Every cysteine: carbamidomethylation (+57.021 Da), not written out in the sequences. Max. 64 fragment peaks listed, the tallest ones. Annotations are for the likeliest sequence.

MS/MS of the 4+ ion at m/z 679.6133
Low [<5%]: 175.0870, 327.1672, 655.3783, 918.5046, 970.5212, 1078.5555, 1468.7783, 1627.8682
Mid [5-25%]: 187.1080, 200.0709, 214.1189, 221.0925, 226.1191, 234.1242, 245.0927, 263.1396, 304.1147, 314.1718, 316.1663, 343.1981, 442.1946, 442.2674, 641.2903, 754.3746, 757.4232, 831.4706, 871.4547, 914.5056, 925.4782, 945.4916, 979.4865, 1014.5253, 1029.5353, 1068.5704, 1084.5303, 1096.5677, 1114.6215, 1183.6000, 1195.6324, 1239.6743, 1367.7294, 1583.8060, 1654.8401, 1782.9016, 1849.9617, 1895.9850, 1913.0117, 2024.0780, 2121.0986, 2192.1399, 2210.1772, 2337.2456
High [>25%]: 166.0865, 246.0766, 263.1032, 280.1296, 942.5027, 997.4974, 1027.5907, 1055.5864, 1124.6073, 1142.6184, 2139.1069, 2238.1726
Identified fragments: 166.0865 -> y1, 214.1189 -> int. VN, 226.1191 -> int. PQ, 263.1032 -> y2-NH3, 280.1296 -> y2, 314.1718 -> int. DVV, 327.1672 -> int. PQT, 343.1981 -> int. KDV, 442.1946 -> int. PQTD, 442.2674 -> int. KDVV, 641.2903 -> int. PQTDAQ, 757.4232 -> b6, 914.5056 -> a8, 925.4782 -> b8-NH3, 942.5027 -> b8, 1027.5907 -> a9, 1055.5864 -> b9, 1114.6215 -> y10-H2O, 1124.6073 -> b10-H2O, 1142.6184 -> b10, 1239.6743 -> b11, 1367.7294 -> b12, 1468.7783 -> b13, 1583.8060 -> b14, 1654.8401 -> b15, 1782.9016 -> b16, 1895.9850 -> b17, 2024.0780 -> b18, 2121.0986 -> b19-H2O, 2139.1069 -> b19, 2210.1772 -> a20, 2238.1726 -> b20, 2337.2456 -> b21
Rank 1: KTIREEGQISPQTDAQLKDVVVNF [almost certain]
Formula: C118H195N33O40
Calculated mass: 2714.4239 Da
Precursor mass error: +0.1 ppm
Matched intensity: 70%
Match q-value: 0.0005
From protein: ATP synthase subunit alpha, mitochondrial (atp-1, Q9XXK1)
Protein positions: 509-532
Organism: Caenorhabditis elegans
Observed mass: 2714.424 Da

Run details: Sample origin: Caenorhabditis elegans. Sample details: strain: syp-4::ha(ie29); gfp::cosa-1(meIs8); genotype: HA-tagged SYP-4, GFP-tagged COSA-1; material: meiotic nuclei from germline; time: young adult (48 hours after L1); medium: peptone-enriched nematode growth medium with E. coli OP50; treatment: bait: anti-HA antibody (SYP-4::HA); extract: anti-HA immunoprecipitation, in-gel digestion. The enzyme used for digestion was chymotrypsin.